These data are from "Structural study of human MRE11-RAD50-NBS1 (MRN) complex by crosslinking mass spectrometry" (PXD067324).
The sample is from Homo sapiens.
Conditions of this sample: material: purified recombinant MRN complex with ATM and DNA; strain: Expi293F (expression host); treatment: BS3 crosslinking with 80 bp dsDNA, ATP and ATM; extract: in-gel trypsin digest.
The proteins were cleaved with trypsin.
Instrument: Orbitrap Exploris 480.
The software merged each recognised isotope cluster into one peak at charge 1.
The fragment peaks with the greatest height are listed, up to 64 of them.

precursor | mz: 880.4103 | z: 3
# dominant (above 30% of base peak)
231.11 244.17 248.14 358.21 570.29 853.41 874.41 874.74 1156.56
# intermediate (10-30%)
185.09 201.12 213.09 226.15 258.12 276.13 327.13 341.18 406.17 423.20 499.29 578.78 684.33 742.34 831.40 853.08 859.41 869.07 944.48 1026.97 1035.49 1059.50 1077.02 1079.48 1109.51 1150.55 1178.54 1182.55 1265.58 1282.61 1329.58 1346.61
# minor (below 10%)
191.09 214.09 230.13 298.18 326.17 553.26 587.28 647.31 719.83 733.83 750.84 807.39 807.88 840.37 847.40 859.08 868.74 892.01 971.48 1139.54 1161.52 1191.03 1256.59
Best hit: none found